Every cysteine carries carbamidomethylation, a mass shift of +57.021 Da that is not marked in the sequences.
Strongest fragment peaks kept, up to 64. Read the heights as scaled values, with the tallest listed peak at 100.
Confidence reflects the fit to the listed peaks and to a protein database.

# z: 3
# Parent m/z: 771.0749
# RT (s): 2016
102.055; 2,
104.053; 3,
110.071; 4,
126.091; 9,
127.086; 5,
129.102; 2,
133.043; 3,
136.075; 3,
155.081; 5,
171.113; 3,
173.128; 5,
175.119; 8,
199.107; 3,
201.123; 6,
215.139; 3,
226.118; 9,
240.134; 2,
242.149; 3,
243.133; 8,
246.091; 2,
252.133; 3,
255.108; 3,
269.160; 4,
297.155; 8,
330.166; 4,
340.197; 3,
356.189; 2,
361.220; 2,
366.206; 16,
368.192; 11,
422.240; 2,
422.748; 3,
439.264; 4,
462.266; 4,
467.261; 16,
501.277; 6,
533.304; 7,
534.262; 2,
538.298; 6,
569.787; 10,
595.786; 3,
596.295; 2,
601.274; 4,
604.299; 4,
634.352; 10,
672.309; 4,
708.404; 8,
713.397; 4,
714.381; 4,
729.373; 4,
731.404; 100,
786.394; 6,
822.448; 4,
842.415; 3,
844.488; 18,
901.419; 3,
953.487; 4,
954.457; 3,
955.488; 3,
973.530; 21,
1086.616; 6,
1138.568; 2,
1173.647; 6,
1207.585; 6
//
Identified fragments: y1 = 175.119, y3 = 361.220, y4 = 462.266, y5 = 533.304, y6 = 634.352, y7 = 731.404, y7++ = 366.206, y8 = 844.488, y8++ = 422.748, y9 = 973.530, y10 = 1086.616, y11 = 1173.647, b2 = 155.081, b3 = 226.118, b4 = 297.155, b5 = 368.192, b6 = 467.261, b7 = 538.298, b8 = 708.404, b9 = 822.448, b10 = 953.487, b12 = 1138.568, b12++ = 569.787, y7-H2O = 713.397, y7-NH3 = 714.381, b13-H2O = 1207.585, b13-H2O++ = 604.299, a2 = 127.086, a4 = 269.160, a5 = 340.197, a6 = 439.264, int AV = 171.113, int SL-CO = 173.128, int PT = 199.107, int SL = 201.123, int LE-CO = 215.139, int PAA = 240.134, int AK[Acetyl] = 242.149, int LE = 243.133, int NM = 246.091, int SLE = 330.166, immonium E = 102.055, immonium M = 104.053, immonium K(ac)-NH3 = 126.091
Possible identities:
1. GPAAAVAK[Acetyl]NMNASLELPTATSVR [very high]
Mods: acetylation on K8
Elemental formula: C98H167N29O33S
Error: +1.2 ppm
Explained intensity: 85%
Backbone bonds with an ion: 19 of 22
Protein match: Multifunctional 2-oxoglutarate metabolism enzyme (SCO5281, Q9FBR4)
Measured neutral mass: 2310.203 Da
Order not fixed by the main ion series: G1-P2, N11-A12, S21-V22

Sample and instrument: Sample origin: Streptomyces coelicolor. Recorded for this sample: strain: M145; material: mycelium cells; medium: TSB with 50 mM glucose; time: log phase, 2 days. The digestion used trypsin. Acquired on Q Exactive HF-X with HCD.